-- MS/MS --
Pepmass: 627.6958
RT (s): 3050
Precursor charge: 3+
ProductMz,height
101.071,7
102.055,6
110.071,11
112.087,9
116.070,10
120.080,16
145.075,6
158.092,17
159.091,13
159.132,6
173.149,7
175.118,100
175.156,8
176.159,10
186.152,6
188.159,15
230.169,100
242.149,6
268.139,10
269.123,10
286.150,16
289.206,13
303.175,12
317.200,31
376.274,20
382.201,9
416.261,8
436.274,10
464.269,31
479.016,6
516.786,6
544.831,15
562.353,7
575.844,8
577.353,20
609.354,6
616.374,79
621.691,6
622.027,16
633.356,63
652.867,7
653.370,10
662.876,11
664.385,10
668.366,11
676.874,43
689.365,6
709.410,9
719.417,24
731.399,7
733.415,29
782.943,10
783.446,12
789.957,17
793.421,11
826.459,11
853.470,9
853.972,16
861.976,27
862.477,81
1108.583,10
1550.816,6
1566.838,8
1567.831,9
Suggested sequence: (tmt)-SFLSEK(tmt)DSLLQR, near certain, 99%
Modified residues: a TMT 6/10/11-plex tag on the N-terminus and a TMT 6/10/11-plex tag on K6 | Elemental formula: C78[13C]8H143N19[15N]2O25 | Theoretical neutral mass: 1880.0773 Da | Precursor error: -6.2 ppm | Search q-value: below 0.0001 | Taxon: Mus musculus
Assignments: 230.169 cleaved tag, 175.118 y1, 616.374 y5, 633.356 b7^2, 676.874 b8^2, 464.269 b2, 317.200 b1, 733.415 b9^2, 577.353 b3, 789.957 b10^2, 158.092 y1-NH3, 286.150 y2-NH3, 120.080 imm F, 544.831 y7^2, 289.206 a1, 303.175 y2, 783.446 y11^2 M+1, 793.421 b5, 668.366 b8-NH3^2, 436.274 a2, 782.943 y11^2, 653.370 y9^2 M+1, 664.385 b4, 709.410 y10^2, 112.087 imm R-NH3, 575.844 b6^2, 416.261 y3, 731.399 y6, 652.867 y9^2, 101.071 imm Q, 102.055 imm E, 242.149 LQ internal, 621.691 precursor-H2O^3, 689.365 SEK(tmt)D internal, 609.354 y8^2

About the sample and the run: This sample is of Mus musculus origin. Sample details: material: CD4+ T cell blasts; extract: streptavidin affinity purification; mixed: p110δ-AviTag vs control pull-down, unstimulated vs TCR-stimulated. Enzyme used for proteolysis: trypsin. Note that the data were acquired on Q Exactive Plus with HCD fragmentation.